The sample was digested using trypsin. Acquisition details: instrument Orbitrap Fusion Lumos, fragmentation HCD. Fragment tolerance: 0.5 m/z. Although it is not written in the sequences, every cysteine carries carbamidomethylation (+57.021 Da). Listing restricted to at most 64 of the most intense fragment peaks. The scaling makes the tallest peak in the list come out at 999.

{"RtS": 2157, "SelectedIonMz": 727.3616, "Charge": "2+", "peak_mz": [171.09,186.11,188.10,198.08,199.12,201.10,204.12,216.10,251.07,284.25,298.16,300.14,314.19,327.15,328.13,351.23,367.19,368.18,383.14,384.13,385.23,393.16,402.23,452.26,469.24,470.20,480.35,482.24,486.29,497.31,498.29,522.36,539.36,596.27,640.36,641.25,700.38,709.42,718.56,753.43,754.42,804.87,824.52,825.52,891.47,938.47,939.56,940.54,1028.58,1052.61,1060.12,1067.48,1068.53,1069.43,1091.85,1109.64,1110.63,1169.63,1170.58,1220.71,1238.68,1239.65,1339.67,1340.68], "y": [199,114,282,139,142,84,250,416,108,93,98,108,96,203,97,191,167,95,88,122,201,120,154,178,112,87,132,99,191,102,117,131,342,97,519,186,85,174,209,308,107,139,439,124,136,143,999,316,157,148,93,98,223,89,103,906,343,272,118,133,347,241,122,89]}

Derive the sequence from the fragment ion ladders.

Precursor record: m/z 727.3616 | charge 2+ | neutral mass 1452.709 Da.

y series, read from the C-terminus, beginning at water plus a proton (19.018):
y2 204.12: +185.10 = a gap that could be A + N, or G + K/Q
y3 351.23: +147.11 = F
y4 452.26: +101.03 = T
y5 539.36: +87.10 = S
y6 640.36: +101.00 = T
y7 753.43: +113.07 = L/I
y8 824.52: +71.09 = A
y9 939.56: +115.04 = D
y10 1052.61: +113.05 = L/I
y11 1109.64: +57.03 = G
y12 1238.68: +129.04 = E
y13 1339.67: +100.99 = T
Subtracting the last y ion from MH+: 114.05 = N

b series, N-terminal residue first, counted from a proton (1.007):
b2 216.10: +215.09 = a gap that could be K/Q + S, or N + T
b(n) 402.23: +186.13 = a gap that could be W, or A + D, or E + G, or S + V

That gives NTEGLDALTSTF<gap 185.10>; these steps do not settle the rest. L = Leu or Ile.

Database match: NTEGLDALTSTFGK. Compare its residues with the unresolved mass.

185.10: GK, 185.116 by calculation
Calculated mass 1452.710 Da; observed 1452.709 Da.

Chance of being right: 99%
Fragment matches: 939.56 y9+ | 1109.64 y11+ | 640.36 y6+ | 824.52 y8+ | 216.10 b2+ | 1238.68 y12+ | 1110.63 y11+ isotope | 539.36 y5+ | 940.54 y9+ isotope | 753.43 y7+ | 188.10 a2+ | 204.12 y2+ | 1239.65 y12+ isotope | 718.56 p-H2O++ | 327.15 b3-H2O+ | 385.23 b4-NH3+ | 351.23 y3+ | 641.25 y6+ isotope | 452.26 y4+ | 402.23 b4+ | 1052.61 y10+ | 199.12 b2-NH3+ | 198.08 b2-H2O+ | 825.52 y8+ isotope | 384.13 b4-H2O+ | 1339.67 y13+ | 498.29 b5-NH3+ | 186.11 y2-H2O+ | 754.42 y7+ isotope | 497.31 b5-H2O+ | 1340.68 y13+ isotope